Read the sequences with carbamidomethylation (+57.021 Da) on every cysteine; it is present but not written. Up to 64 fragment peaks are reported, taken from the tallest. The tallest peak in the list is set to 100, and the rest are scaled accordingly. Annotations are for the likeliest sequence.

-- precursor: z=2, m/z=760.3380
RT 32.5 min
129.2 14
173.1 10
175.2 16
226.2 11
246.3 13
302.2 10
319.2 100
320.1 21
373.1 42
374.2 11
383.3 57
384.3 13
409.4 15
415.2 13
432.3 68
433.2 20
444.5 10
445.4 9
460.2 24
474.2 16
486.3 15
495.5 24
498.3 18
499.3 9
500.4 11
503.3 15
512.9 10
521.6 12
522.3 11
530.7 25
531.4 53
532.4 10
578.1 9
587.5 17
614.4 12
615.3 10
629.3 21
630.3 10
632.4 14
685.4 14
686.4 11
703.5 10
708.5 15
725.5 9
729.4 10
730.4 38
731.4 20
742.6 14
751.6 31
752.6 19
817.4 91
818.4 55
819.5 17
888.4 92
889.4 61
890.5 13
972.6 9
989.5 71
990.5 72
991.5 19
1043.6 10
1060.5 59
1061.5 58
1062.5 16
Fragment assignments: 888.4 [y9] | 989.5 [y10] | 889.4 [y9 13C] | 531.4 [b5] | 373.1 [y3] | 751.6 [parent-H2O++] | 495.5 [y10++] | 175.2 [y1] | 503.3 [a5] | 632.4 [b6] | 614.4 [b6-H2O] | 374.2 [y3 13C] | 532.4 [b5 13C]
Sequences that fit:
#1 QEEGSTSQEGGGTPR (0.75)
#2 another sequence or form (0.25)

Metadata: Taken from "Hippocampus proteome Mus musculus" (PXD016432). Organism: Mus musculus. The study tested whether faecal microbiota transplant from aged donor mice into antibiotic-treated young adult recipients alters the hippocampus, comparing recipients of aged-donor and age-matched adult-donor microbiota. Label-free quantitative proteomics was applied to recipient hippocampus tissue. The sample was digested using trypsin. Which instrument and fragmentation? Orbitrap Fusion ETD and HCD. Expect fragment mass errors of up to 0.5 m/z.